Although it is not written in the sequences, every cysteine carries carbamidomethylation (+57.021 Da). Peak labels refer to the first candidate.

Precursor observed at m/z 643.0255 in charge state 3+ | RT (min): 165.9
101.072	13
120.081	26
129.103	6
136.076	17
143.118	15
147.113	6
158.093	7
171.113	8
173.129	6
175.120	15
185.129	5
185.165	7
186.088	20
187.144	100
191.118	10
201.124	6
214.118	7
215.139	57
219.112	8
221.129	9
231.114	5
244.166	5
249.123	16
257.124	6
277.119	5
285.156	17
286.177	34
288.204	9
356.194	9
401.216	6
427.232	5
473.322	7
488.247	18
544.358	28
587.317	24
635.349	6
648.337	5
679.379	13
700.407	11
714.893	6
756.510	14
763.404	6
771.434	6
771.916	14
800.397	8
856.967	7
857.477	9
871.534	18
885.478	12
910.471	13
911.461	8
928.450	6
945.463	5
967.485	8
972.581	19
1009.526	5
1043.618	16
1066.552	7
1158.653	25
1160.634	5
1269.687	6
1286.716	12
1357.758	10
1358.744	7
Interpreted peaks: [(120.081, "imm F"), (214.118, "b3+"), (285.156, "b4+"), (356.194, "b5+"), (427.232, "b6+"), (714.893, "b16++"), (857.477, "y19++"), (1358.744, "y14+")]
Assignment: AAAAAAAAFPARFAAVPAVAAA (probable, 85%); KGVDRSIEALASLPDSLR (unlikely, 10%)
The evidence is split between these peptides.
Modifications: none; Chemical formula: C89H139N25O23; Calculated mass: 1926.0476 Da; Explained intensity: 10%; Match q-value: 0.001; Precursor neutral mass: 1926.055 Da

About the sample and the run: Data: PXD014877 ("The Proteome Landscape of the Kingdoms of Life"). Recorded for this sample: organism: Gallus gallus; fraction: high-pH fraction 7. Protein digestion was performed with trypsin. Which instrument and fragmentation? Q Exactive and HCD.